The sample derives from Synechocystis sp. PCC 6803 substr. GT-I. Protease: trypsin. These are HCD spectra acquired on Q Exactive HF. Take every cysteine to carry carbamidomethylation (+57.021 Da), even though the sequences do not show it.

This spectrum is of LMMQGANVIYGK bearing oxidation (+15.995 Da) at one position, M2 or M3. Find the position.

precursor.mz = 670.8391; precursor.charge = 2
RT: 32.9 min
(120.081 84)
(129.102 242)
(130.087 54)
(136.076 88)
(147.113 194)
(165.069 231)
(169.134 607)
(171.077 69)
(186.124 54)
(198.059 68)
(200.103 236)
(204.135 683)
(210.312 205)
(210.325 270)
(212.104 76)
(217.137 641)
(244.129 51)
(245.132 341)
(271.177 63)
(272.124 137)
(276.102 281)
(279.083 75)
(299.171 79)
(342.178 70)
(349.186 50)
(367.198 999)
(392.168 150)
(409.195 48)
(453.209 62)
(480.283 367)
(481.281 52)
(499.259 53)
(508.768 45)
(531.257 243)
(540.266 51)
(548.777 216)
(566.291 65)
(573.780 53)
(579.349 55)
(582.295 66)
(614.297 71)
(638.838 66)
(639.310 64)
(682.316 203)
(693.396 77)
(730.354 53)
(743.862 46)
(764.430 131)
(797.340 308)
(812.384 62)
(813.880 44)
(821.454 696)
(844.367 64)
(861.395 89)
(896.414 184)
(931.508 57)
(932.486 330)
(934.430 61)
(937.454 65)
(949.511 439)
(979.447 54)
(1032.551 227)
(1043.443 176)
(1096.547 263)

b2 at 245.132, y10++ at 548.777 and y10 at 1096.547 can be matched with the modification on M3, but not with it on M2. The location is M3: LMM[+15.9949]QGANVIYGK.

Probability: 99%
Peaks accounted for: 129.102 = y1-H2O, 130.087 = y1-NH3, 136.076 = immonium Y, 147.113 = y1, 186.124 = y2-H2O, 204.135 = y2, 217.137 = a2, 245.132 = b2, 276.102 = M[+15.9949]Q internal, 279.083 = MM[+15.9949] internal, 342.178 = GANV internal, 349.186 = y3-H2O, 367.198 = y3, 392.168 = b3, 480.283 = y4, 540.266 = y10-NH3++, 548.777 = y10++, 579.349 = y5, 582.295 = y11-CH4SO++, 614.297 = y11++, 638.838 = prec-CH4SO++, 693.396 = y6, 764.430 = y7, 821.454 = y8, 844.367 = b8-NH3, 861.395 = b8, 932.486 = y9-NH3, 949.511 = y9, 1032.551 = y10-CH4SO, 1096.547 = y10